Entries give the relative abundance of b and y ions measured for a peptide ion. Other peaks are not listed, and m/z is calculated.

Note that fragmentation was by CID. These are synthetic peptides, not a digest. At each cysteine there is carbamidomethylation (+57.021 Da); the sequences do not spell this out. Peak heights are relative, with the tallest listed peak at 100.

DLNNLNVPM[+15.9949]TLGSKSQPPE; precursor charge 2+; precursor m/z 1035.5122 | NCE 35
342.17	42	y3
343.16	4	b3
457.20	1	b4
470.22	1	y4
471.75	1	y9++
522.27	1	y10++
557.26	1	y5
570.29	6	b5
644.32	1	y12++
684.33	4	b6
685.35	3	y6
693.85	1	y13++
757.39	1	b14++
772.38	4	y7
783.40	35	b7
800.90	1	b15++
807.41	2	y15++
829.41	29	y8
864.44	5	y16++
864.93	5	b16++
880.45	2	b8
913.46	6	b17++
921.46	5	y17++
942.49	3	y9
961.99	13	b18++
978.00	11	y18++
1043.54	2	y10
1128.54	2	b10
1190.57	1	y11
1241.62	14	b11
1287.62	100	y12
1298.64	2	b12
1385.67	1	b13
1386.69	11	y13
1500.74	8	y14
1513.77	2	b14
1600.80	4	b15
1613.82	2	y15
1728.86	88	b16
1825.91	1	b17

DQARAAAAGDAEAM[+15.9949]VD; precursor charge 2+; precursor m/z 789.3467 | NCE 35
233.11	1	y2
244.09	1	b2
315.13	1	b3
378.19	1	b8++
380.15	7	y3
406.70	1	b9++
451.19	9	y4
464.22	1	b10++
471.23	4	b4
542.27	6	b5
564.26	4	b12++
580.23	5	y5
599.78	7	b13++
613.31	18	b6
632.29	2	y13++
651.27	13	y6
667.80	7	y14++
673.29	48	b14++
684.34	24	b7
722.83	100	b15++
731.83	11	y15++
755.38	34	b8
766.29	11	y7
812.40	8	b9
823.31	17	y8
894.35	17	y9
927.43	11	b10
965.39	17	y10
998.47	13	b11
1036.43	3	y11
1107.46	1	y12
1127.51	25	b12
1198.54	12	b13
1263.56	1	y13
1334.60	1	y14
1345.58	5	b14

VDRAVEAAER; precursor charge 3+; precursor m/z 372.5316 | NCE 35
175.12	25	y1
186.11	1	b3++
188.10	6	y3++
215.10	4	b2
221.62	1	b4++
223.62	30	y4++
271.16	34	b5++
288.14	11	y5++
304.16	36	y2
335.68	83	b6++
337.68	2	y6++
375.20	2	y3
406.72	11	b8++
442.24	16	b4
446.24	100	y4
451.25	19	y8++
471.24	4	b9++
508.76	54	y9++
541.31	40	b5
575.28	44	y5
670.35	19	b6
674.35	1	y6
741.39	4	b7
745.38	1	y7
812.43	1	b8

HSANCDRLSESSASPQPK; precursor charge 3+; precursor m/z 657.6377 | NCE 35
225.10	8	b2
235.14	1	y4++
244.17	21	y2
296.14	3	b3
314.18	1	y6++
343.12	1	b6++
372.22	1	y3
410.18	2	b4
421.17	4	b7++
469.28	12	y4
477.71	2	b8++
509.25	2	y10++
521.23	4	b9++
556.31	8	y5
570.21	4	b5
585.75	14	b10++
627.35	13	y6
629.27	18	b11++
643.84	26	y12++
672.78	3	b12++
685.24	5	b6
701.35	5	y13++
708.30	10	b13++
714.38	6	y7
751.82	27	b14++
781.37	5	y14++
800.34	6	b15++
801.41	8	y8
838.39	22	y15++
841.34	6	b7
864.37	76	b16++
873.91	49	y16++
917.42	100	y17++
930.45	5	y9
954.42	1	b8
1017.48	2	y10
1041.45	1	b9
1130.57	2	y11
1170.50	1	b10
1257.53	1	b11
1286.67	1	y12
1344.56	1	b12
1415.60	2	b13
1502.63	1	b14

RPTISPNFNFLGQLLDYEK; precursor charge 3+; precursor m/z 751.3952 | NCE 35
254.16	1	b2
276.16	4	y2
277.63	1	y4++
278.17	1	b5++
355.21	1	b3
383.71	1	b7++
439.22	14	y3
454.74	1	y7++
457.25	5	b8++
468.29	3	b4
483.25	2	y8++
514.27	11	b9++
539.79	11	y9++
554.25	57	y4
555.32	23	b5
587.80	49	b10++
613.33	7	y10++
644.35	92	b11++
652.38	1	b6
667.33	32	y5
670.35	3	y11++
672.86	23	b12++
736.89	23	b13++
766.42	6	b7
780.41	17	y6
793.43	49	b14++
849.97	100	b15++
892.95	1	y15++
907.48	31	b16++
908.47	21	y7
913.49	4	b8
949.49	3	y16++
965.49	74	y8
1000.01	1	y17++
1027.53	7	b9
1048.54	1	y18++
1078.58	27	y9
1174.60	7	b10
1225.65	4	y10
1287.68	2	b11
1339.69	2	y11
1344.71	1	b12
1472.76	1	b13
1585.85	1	b14

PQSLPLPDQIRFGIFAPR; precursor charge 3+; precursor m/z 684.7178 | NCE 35
226.12	5	b2
272.17	1	y2
313.15	4	b3
343.21	1	y3
426.23	5	b4
482.28	1	y8++
490.28	1	y4
523.29	1	b5
538.82	1	y9++
602.85	4	y10++
603.36	6	y5
623.35	1	b11++
636.37	1	b6
660.36	1	y11++
660.38	1	y6
708.89	8	y12++
765.43	2	y13++
781.94	1	b14++
807.45	1	y7
813.96	100	y14++
848.45	1	b8
855.47	1	b15++
870.50	11	y15++
890.99	1	b16++
914.02	65	y16++
939.52	1	b17++
963.55	1	y8
976.51	1	b9
978.05	3	y17++
1076.64	1	y9
1089.59	1	b10
1204.69	1	y10
1245.69	1	b11
1416.77	1	y12
1626.91	1	y14

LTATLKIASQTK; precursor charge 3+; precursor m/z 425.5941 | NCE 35
147.11	1	y1
215.14	10	b2
232.13	1	y4++
248.16	1	y2
267.65	1	y5++
286.18	1	b3
314.71	1	b6++
324.19	2	y6++
371.25	1	b7++
376.22	1	y3
387.22	5	b4
388.24	2	y7++
444.78	2	y8++
450.28	1	b9++
463.25	2	y4
495.30	10	y9++
514.31	5	b10++
530.82	100	y10++
534.29	3	y5
581.35	33	y11++
628.40	1	b6
647.37	2	y6
741.49	1	b7
775.47	1	y7
888.55	1	y8
899.56	1	b9

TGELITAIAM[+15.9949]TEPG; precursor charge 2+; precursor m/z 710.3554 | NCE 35
288.12	1	b3
302.13	1	y3
401.20	2	b4
403.18	2	y4
514.29	10	b5
550.22	6	y5
615.33	11	b6
621.25	48	y6
686.37	14	b7
734.34	8	y7
799.46	55	b8
805.38	6	y8
870.49	7	b9
906.42	16	y9
1017.53	5	b10
1019.51	2	y10
1118.58	3	b11
1132.59	1	y11
1247.62	100	b12

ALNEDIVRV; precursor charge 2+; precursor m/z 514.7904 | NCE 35
185.13	12	b2
274.19	37	y2
299.17	5	b3
301.19	1	y5++
373.26	25	y3
422.73	38	y7++
428.21	9	b4
456.25	100	b8++
479.27	6	y8++
486.34	14	y4
543.24	8	b5
601.37	31	y5
656.33	10	b6
730.41	16	y6
755.39	15	b7
844.45	50	y7
911.49	6	b8
957.54	1	y8

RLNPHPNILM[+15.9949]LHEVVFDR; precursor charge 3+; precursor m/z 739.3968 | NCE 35
219.11	1	y3++
241.15	1	b4++
270.19	2	b2
290.15	2	y2
309.68	2	b5++
318.18	3	y5++
358.20	3	b6++
384.24	9	b3
415.23	27	b7++
437.21	20	y3
451.23	27	y7++
471.77	47	b8++
481.29	7	b4
507.77	3	y8++
528.31	32	b9++
536.28	27	y4
581.29	20	y9++
601.83	76	b10++
618.35	100	b5
635.35	41	y5
637.83	15	y10++
658.37	33	b11++
715.40	13	b6
751.40	4	y12++
764.39	42	y6
791.42	65	b13++
799.92	79	y13++
829.44	7	b7
840.95	39	b14++
890.49	34	b15++
901.45	71	y7
916.98	11	y15++
942.53	13	b8
964.02	21	b16++
974.00	5	y16++
1014.54	28	y8
1030.54	15	y17++
1055.61	14	b9
1161.57	17	y9
1202.65	6	b10
1274.66	12	y10
1315.73	8	b11
1387.74	1	y11
1581.83	1	b13
1598.84	2	y13

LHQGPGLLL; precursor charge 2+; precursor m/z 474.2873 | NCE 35
218.62	1	b4++
245.19	23	y2
251.15	5	b2
267.15	1	b5++
295.66	1	b6++
352.20	8	b7++
358.27	1	y3
379.21	4	b3
408.74	100	b8++
415.29	1	y4
417.75	3	y8++
436.23	5	b4
512.34	4	y5
533.28	1	b5
569.37	4	y6
590.30	3	b6
697.42	5	y7
703.39	50	b7
816.47	25	b8
834.48	1	y8

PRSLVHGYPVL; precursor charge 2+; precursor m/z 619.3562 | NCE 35
231.17	2	y2
254.16	1	b2
277.18	1	b5++
328.22	18	y3
341.19	1	b3
343.19	100	y6++
374.22	4	b7++
449.26	2	y8++
454.28	2	b4
455.75	12	b8++
491.29	4	y4
492.78	1	y9++
504.27	19	b9++
548.31	5	y5
553.35	73	b5
553.81	73	b10++
685.37	5	y6
690.40	11	b6
747.43	3	b7
784.44	1	y7
897.52	1	y8
910.49	30	b8
984.55	1	y9
1007.54	4	b9
1106.61	3	b10
1140.65	1	y10

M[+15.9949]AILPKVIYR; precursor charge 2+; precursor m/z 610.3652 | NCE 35
175.12	2	y1
219.08	12	b2
332.16	40	b3
335.70	1	b6++
338.18	5	y2
339.72	2	y5++
385.24	1	b7++
388.24	11	y6++
444.79	4	y7++
445.25	12	b4
451.27	8	y3
501.33	14	y8++
523.31	4	b9++
536.85	5	y9++
542.30	6	b5
550.33	9	y4
670.40	1	b6
678.43	3	y5
769.46	5	b7
775.48	100	y6
882.55	4	b8
888.57	49	y7
1001.65	12	y8
1045.61	5	b9
1072.69	7	y9